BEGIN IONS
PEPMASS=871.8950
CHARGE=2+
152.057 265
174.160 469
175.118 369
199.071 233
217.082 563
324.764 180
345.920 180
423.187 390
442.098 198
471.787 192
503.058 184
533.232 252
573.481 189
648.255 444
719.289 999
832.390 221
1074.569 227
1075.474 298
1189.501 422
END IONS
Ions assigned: 175.12 -> y1, 533.23 -> y4, 648.26 -> y5, 719.29 -> y6, 832.39 -> y7, 1075.47 -> y9, 1189.50 -> y10, 423.19 -> b4-H2O, 199.07 -> SE-H2O internal, 217.08 -> SE internal
Peptide call: (pyro)-QLSELNDQLADNEDR
Estimated confidence: confident
Other possibilities: none close
Cleavages seen: 7 of 14 | Source protein: Myosin-4 (unc-54, P02566) | Residues: 927-941 | Taxon: Caenorhabditis elegans | Precursor neutral mass: 1741.775 Da | Order taken from the database: Q1-L5, D7-Q8, N12-D14

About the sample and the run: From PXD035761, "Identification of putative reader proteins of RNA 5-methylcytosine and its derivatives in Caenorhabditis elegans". Source organism: Caenorhabditis elegans. The sample: material: whole worm lysate, RNA bait pulldown; time: gravid adult; medium: NGM plates with E. coli HB101. Protein cleavage by trypsin. MS/MS acquired on Q Exactive. The peak lists were processed by MaxQuant, which moves fragments of known charge to their 1+ m/z.